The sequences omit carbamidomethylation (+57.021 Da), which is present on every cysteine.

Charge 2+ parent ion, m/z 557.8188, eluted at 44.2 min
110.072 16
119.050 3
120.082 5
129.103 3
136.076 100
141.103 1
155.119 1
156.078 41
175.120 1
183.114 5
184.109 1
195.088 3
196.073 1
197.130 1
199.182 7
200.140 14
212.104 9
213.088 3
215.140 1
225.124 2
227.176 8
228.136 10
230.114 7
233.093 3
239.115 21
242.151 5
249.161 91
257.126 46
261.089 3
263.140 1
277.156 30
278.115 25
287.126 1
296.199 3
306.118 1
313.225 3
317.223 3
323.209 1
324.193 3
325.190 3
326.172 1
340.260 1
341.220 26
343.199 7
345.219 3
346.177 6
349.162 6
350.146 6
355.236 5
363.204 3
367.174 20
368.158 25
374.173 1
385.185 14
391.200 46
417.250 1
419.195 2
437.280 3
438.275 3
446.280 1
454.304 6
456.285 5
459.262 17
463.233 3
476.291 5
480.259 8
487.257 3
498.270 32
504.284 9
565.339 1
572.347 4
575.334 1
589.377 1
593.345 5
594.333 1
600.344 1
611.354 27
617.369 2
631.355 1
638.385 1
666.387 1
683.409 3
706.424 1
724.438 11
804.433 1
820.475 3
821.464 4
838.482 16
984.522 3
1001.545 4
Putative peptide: IYNLLIQTH - very strong, 99%
Mods: none
Elemental formula: C52H83N13O14
Calculated mass: 1113.6182 Da
Precursor mass error: +4.3 ppm
Share of listed intensity explained: 85%
Bonds covered: 8 of 8
Organism: Homo sapiens
Order not fixed by the main ion series: none
Labelled peaks: 110.072: imm. H, 136.076: imm. Y, 156.078: y1+, 199.182: internal LL-CO, 200.140: internal NL-CO, 212.104: internal QT-H2O, 227.176: internal LL, 228.136: internal NL, 230.114: internal QT, 239.115: y2-H2O+, 242.151: internal IQ, 249.161: a2+, 257.126: y2+, 277.156: b2+, 278.115: internal YN, 325.190: internal IQT-H2O, 340.260: internal LLI, 341.220: internal NLL, 343.199: internal IQT, 355.236: internal LIQ, 363.204: a3+, 367.174: y3-H2O+, 368.158: y3-NH3+, 374.173: b3-NH3+, 385.185: y3+, 391.200: b3+, 454.304: internal NLLI, 456.285: internal LIQT, 476.291: a4+, 480.259: y4-H2O+, 487.257: b4-NH3+, 498.270: y4+, 504.284: b4+, 589.377: a5+, 593.345: y5-H2O+, 594.333: y5-NH3+, 600.344: b5-NH3+, 611.354: y5+, 617.369: b5+, 706.424: y6-H2O+, 724.438: y6+, 820.475: y7-H2O+, 838.482: y7+, 984.522: y8-NH3+, 1001.545: y8+

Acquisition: Sample origin: Homo sapiens. Precursors were fragmented using HCD.